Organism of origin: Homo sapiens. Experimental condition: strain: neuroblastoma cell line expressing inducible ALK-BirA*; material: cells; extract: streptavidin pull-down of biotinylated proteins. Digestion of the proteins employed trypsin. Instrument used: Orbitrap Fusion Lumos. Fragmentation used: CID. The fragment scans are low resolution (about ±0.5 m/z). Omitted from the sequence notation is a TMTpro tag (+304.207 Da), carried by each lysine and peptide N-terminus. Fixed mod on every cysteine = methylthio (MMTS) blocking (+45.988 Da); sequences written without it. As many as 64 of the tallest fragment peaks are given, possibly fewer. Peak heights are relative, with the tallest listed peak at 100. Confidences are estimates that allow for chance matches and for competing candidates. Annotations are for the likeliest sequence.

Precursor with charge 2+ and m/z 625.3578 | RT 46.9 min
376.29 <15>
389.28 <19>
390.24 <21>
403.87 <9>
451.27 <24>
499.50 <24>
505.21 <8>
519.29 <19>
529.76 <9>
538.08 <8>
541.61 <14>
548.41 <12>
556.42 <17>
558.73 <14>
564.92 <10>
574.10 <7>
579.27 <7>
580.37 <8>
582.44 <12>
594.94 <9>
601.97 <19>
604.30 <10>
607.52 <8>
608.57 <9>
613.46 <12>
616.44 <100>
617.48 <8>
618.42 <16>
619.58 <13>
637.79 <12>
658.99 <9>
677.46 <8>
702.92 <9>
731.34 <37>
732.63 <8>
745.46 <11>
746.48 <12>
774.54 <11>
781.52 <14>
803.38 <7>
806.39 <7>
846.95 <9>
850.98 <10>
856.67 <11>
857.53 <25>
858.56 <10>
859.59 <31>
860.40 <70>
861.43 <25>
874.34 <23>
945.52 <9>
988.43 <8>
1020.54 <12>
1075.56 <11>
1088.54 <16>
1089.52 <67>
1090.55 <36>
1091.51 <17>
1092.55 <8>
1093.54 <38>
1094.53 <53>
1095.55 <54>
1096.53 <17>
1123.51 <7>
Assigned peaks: 390.24 = y3; 519.29 = y4; 745.46 = y6; 376.29 = b1; 505.21 = b2; 618.42 = b3; 731.34 = b4; 860.40 = b5; 1075.56 = b7; 616.44 = parent-H2O²⁺; 861.43 = b5+i
Putative IDs:
1. AELLEQSR [99%]
Elemental formula: C47[13C]7H93N13[15N]2O18
Monoisotopic mass: 1248.6999 Da
Precursor error: +1.0 ppm
Matched intensity: 28%
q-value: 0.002
Order taken from the database: Q6-S7